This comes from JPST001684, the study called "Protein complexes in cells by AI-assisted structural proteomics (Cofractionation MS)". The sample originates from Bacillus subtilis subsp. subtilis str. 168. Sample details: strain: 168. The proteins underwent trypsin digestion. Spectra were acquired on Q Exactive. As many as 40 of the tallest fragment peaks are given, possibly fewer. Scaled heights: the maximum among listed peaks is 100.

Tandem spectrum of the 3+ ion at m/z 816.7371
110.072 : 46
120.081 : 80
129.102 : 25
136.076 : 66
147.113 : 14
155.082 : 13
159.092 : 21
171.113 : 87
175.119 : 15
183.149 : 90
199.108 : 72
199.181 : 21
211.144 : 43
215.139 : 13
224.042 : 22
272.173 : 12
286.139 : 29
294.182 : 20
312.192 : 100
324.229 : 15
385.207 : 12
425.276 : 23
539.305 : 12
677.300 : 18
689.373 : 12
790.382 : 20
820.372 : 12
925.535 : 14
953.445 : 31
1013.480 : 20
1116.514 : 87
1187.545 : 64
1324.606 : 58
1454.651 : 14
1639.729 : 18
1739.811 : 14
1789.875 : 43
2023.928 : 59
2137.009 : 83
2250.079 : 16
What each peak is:
  312.192 b3
  183.149 internal PI-CO
  171.113 a2
  1116.514 y8
  2137.009 y17
  199.108 b2
  136.076 immonium Y
  1187.545 y9
  2023.928 y16
  1324.606 y10
  110.072 immonium H
  211.144 internal PI
  953.445 y7
  286.139 internal GLD
  425.276 b4
  159.092 immonium W
  294.182 b3-H2O
  790.382 y6
  677.300 y5
  1639.729 y12
  2250.079 y18
  324.229 internal PIL
  175.119 y1
  385.207 internal GLDV
  820.372 y12++
Peptide: TPILGLDVWEHAYYLNYQN(-17.03)R (doubtful, 30%); alternatively TPILGLDVWEHAYYLN(-17.03)YQNR (doubtful, 30%); alternatively TPILGLDVWEHAYYLNYQ(-17.03)NR (doubtful, 10%)
Same sequence; the site is what is uncertain.
Neutral mass: 2447.189 Da